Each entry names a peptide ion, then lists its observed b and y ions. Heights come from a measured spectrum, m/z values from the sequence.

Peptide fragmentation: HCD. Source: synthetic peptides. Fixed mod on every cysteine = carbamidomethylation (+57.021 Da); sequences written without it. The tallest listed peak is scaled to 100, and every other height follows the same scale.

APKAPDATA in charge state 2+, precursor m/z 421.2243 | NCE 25
'169.097','10' [b2]
'191.103','46' [y2]
'262.140','2' [y3]
'290.658','6' [b6++]
'297.192','6' [b3]
'326.177','17' [b7++]
'368.229','6' [b4]
'376.701','62' [b8++]
'385.706','38' [y8++]
'474.219','5' [y5]
'545.257','3' [y6]
'580.309','21' [b6]
'651.346','100' [b7]
'673.352','16' [y7]
'752.394','25' [b8]
'770.404','10' [y8]

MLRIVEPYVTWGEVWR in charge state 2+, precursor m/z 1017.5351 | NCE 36
'175.119','58' [y1]
'245.132','21' [b2]
'361.198','17' [y2]
'401.233','33' [b3]
'460.267','29' [y3]
'613.385','8' [b5]
'646.331','8' [y5]
'742.428','62' [b6]
'832.410','8' [y6]
'933.458','25' [y7]
'1002.544','17' [b8]
'1101.613','17' [b9]
'1202.660','21' [b10]
'1292.642','100' [y10]
'1421.685','21' [y11]
'1520.753','17' [y12]
'1574.804','8' [b13]
'1633.837','4' [y13]

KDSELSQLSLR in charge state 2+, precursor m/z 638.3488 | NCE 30
'175.119','22' [y1]
'244.129','29' [b2]
'288.203','4' [y2]
'331.161','8' [b3]
'375.235','19' [y3]
'460.204','11' [b4]
'488.319','16' [y4]
'573.288','13' [b5]
'574.301','2' [y10++]
'616.378','21' [y5]
'660.320','6' [b6]
'703.410','85' [y6]
'788.378','7' [b7]
'816.494','52' [y7]
'901.463','6' [b8]
'945.536','18' [y8]
'988.495','5' [b9]
'1032.568','81' [y9]
'1147.595','100' [y10]

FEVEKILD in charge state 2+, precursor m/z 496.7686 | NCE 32
'134.045','16' [y1]
'247.129','15' [y2]
'277.118','100' [b2]
'360.213','3' [y3]
'376.187','8' [b3]
'430.250','3' [b7++]
'488.308','27' [y4]
'505.229','8' [b4]
'617.350','30' [y5]
'633.324','7' [b5]
'716.419','51' [y6]
'746.408','20' [b6]
'845.461','12' [y7]
'859.492','3' [b7]

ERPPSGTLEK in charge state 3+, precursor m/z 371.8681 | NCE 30
'147.113','58' [y1]
'245.647','11' [y4++]
'276.155','63' [y2]
'286.151','58' [b2]
'366.200','47' [y7++]
'383.204','100' [b3]
'389.239','61' [y3]
'414.727','5' [y8++]
'490.287','29' [y4]
'492.777','3' [y9++]
'547.309','66' [y5]
'567.289','3' [b5]
'624.310','13' [b6]
'634.341','37' [y6]
'725.358','3' [b7]
'731.393','5' [y7]

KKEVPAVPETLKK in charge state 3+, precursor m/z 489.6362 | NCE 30
'129.102','13' [b2++]
'147.113','5' [y1]
'257.197','2' [b2]
'275.208','4' [y2]
'291.684','2' [b5++]
'327.203','16' [b6++]
'358.221','84' [y6++]
'376.737','27' [b7++]
'388.292','2' [y3]
'407.755','2' [y7++]
'485.308','9' [b4]
'489.340','7' [y4]
'489.785','24' [b9++]
'491.800','3' [y9++]
'618.382','9' [y5]
'653.398','41' [b6]
'669.903','2' [y12++]
'715.435','100' [y6]
'752.466','24' [b7]
'814.503','2' [y7]
'885.540','1' [y8]

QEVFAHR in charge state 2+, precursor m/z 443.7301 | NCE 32
'175.119','50' [y1]
'258.108','15' [b2]
'265.645','17' [y4++]
'312.178','26' [y2]
'315.180','8' [y5++]
'357.177','3' [b3]
'383.215','66' [y3]
'530.283','100' [y4]
'629.352','73' [y5]
'758.394','15' [y6]

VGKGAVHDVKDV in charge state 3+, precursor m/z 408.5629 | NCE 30
'118.086','19' [y1]
'157.097','15' [b2]
'233.113','30' [y2]
'285.192','3' [b3]
'325.193','9' [b7++]
'342.214','3' [b4]
'356.685','25' [y6++]
'361.208','38' [y3]
'382.706','27' [b8++]
'406.219','3' [y7++]
'413.251','23' [b5]
'432.240','5' [b9++]
'441.738','4' [y8++]
'460.277','15' [y4]
'470.248','42' [y9++]
'496.288','9' [b10++]
'512.319','17' [b6]
'534.296','18' [y10++]
'553.801','20' [b11++]
'562.807','100' [y11++]
'575.304','20' [y5]
'649.378','2' [b7]
'712.362','27' [y6]
'764.405','36' [b8]
'811.431','7' [y7]
'863.473','9' [b9]
'939.489','19' [y9]